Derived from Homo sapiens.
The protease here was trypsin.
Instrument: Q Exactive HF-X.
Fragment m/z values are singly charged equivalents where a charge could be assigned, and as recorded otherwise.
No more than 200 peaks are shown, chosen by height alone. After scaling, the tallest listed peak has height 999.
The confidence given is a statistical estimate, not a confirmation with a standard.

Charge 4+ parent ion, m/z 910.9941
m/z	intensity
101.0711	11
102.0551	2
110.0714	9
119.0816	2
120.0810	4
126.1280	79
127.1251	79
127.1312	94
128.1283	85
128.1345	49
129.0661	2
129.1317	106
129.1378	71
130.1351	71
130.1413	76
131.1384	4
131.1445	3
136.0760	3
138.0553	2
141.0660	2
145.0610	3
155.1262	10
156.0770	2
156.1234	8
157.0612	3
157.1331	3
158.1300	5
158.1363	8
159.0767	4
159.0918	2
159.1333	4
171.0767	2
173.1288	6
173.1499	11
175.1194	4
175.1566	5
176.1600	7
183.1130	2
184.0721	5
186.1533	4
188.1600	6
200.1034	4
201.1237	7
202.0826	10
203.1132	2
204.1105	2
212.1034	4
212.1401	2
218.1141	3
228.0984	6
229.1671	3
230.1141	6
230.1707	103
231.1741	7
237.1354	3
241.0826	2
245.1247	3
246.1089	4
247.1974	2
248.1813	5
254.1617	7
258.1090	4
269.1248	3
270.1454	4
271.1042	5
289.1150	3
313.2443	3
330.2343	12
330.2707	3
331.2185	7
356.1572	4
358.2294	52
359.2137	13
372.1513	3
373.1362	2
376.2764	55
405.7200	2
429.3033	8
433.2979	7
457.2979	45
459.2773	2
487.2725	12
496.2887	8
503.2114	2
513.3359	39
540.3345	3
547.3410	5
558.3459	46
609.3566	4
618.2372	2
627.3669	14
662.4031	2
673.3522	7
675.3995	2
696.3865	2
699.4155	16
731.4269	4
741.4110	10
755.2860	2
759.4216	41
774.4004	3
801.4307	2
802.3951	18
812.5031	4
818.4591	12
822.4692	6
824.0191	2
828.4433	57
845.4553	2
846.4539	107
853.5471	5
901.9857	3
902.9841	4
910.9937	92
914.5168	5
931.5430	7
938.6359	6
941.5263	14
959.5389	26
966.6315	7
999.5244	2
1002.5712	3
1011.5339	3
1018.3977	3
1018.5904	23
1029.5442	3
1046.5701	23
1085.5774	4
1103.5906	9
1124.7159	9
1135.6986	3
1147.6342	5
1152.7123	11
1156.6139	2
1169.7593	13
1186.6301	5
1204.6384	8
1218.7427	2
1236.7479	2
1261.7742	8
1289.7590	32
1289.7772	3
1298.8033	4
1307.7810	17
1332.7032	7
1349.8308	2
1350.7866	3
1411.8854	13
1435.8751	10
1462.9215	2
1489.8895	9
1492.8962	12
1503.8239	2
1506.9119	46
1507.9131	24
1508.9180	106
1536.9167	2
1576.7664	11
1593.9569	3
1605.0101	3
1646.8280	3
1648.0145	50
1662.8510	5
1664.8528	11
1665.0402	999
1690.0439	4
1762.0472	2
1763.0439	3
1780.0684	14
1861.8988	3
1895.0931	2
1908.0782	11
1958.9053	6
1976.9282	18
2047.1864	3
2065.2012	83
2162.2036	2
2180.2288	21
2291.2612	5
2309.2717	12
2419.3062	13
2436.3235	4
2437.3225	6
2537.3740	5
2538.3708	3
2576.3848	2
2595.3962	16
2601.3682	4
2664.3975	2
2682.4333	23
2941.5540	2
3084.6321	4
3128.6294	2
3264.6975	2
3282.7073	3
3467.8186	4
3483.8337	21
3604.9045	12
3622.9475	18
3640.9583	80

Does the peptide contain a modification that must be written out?
Yes. To be listed: a TMT 6/10/11-plex tag on the N-terminus, a TMT 6/10/11-plex tag on K22 and a TMT 6/10/11-plex tag on K26.

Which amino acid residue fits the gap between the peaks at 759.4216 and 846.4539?
A gap of 87.0323 fits serine (S), residue mass 87.0320.

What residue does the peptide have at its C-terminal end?
Lysine (K)

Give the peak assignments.
376.2764 = y(1), 513.3359 = y(2), 699.4155 = y(3), 812.5031 = y(4), 1169.7593 = y(5), 1298.8033 = y(6), 1411.8854 = y(7), 1665.0402 = y(9), 1780.0684 = y(10), 1895.0931 = y(11), 2065.2012 = y(13), 2180.2288 = y(14), 2309.2717 = y(15), 2437.3225 = y(16), 2595.3962 = y(18), 2682.4333 = y(19), 358.2294 = b(1), 457.2979 = b(2), 558.3459 = b(3), 759.4216 = b(5), 846.4539 = b(6), 959.5389 = b(7), 1046.5701 = b(8), 1103.5906 = b(9), 1204.6384 = b(10), 1332.7032 = b(11), 1576.7664 = b(13), 1861.8988 = b(16), 1976.9282 = b(17), 3128.6294 = b(24), 1648.0145 = y(9)-NH3, 824.0191 = y(9)-H2O^2+, 1762.0472 = y(10)-H2O, 1763.0439 = y(10)-NH3, 2047.1864 = y(13)-H2O, 2162.2036 = y(14)-H2O, 2291.2612 = y(15)-H2O, 2419.3062 = y(16)-H2O, 540.3345 = b(3)-H2O, 627.3669 = b(4)-H2O, 741.4110 = b(5)-H2O, 828.4433 = b(6)-H2O, 941.5263 = b(7)-H2O, 1029.5442 = b(8)-NH3, 1085.5774 = b(9)-H2O, 1186.6301 = b(10)-H2O, 1958.9053 = b(17)-H2O, 330.2343 = a(1), 429.3033 = a(2), 731.4269 = a(5), 818.4591 = a(6), 931.5430 = a(7), 910.9937 = prec^4+, 3640.9583 = prec, 141.0660 = GT-H2O internal, 145.0610 = SG internal, 159.0767 = GT internal, 173.1288 = VT-CO internal, 183.1130 = VT-H2O internal, 184.0721 = SN-H2O internal, 201.1237 = VT internal, 202.0826 = SN internal, 212.1034 = TQ-H2O internal, 228.0984 = SGT-H2O internal, 230.1141 = TQ internal, 246.1089 = SGT internal, 254.1617 = PR internal, 258.1090 = QE internal, 271.1042 = SNS-H2O internal, 289.1150 = SNS internal, 373.1362 = QED internal, 496.2887 = PRLE internal, 853.5471 = PRLEK(+229.16) internal, 966.6315 = PRLEK(+229.16)L internal, 101.0711 = Imm-Q, 102.0551 = Imm-E, 110.0714 = Imm-H, 159.0918 = Imm-W, 230.1707 = tag ion, 126.1280 = reporter, 127.1251 = reporter, 127.1312 = reporter, 128.1283 = reporter, 128.1345 = reporter, 129.1317 = reporter, 129.1378 = reporter, 130.1351 = reporter, 130.1413 = reporter, 131.1384 = reporter, 131.1445 = reporter, 231.1741 = tag ion iso1

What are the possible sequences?
(+229.16)-QVTSNSLSGTQEDGLDDPRLEK(+229.16)LWHK(+229.16), probability 0.99

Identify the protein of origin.
Alpha-2-macroglobulin receptor-associated protein (LRPAP1, P30533), residues 132 to 157.